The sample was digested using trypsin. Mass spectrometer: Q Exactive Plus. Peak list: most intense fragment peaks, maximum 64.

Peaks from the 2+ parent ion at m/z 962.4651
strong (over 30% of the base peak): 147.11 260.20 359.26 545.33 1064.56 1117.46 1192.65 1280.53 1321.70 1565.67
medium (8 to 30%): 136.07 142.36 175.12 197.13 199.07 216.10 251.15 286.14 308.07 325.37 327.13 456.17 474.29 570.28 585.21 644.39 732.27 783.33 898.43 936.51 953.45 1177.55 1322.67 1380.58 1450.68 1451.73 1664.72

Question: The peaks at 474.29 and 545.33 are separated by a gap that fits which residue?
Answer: The residue mass of alanine (A) is 71.04, which matches the gap of 71.04.

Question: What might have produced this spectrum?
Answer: GASQ[Deamidated]EEEKGAEYVADVLK 90%

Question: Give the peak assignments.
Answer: {"y1": 147.11, "y2": 260.20, "y3": 359.26, "y4": 474.29, "y5": 545.33, "y6": 644.39, "y8": 936.51, "y10": 1064.56, "y11": 1192.65, "y12": 1321.70, "y16²⁺": 898.43, "b3": 216.10, "b7": 732.27, "b11": 1117.46, "b12": 1280.53, "b15": 1565.67, "b15²⁺": 783.33, "b16": 1664.72, "b4-H2O": 327.13, "b5-H2O": 456.17, "b6-H2O": 585.21, "precursor-H2O²⁺": 953.45, "VAD internal": 286.14, "immonium Y": 136.07}

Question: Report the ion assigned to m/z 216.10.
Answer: Peak at m/z 216.10, assigned b3: the first 3 residues (GAS), charge 1+.

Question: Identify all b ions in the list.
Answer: b3, b7, b11, b12, b15 and b16.

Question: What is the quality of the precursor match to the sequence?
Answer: The expected m/z is 962.4627, making the error +2.5 ppm.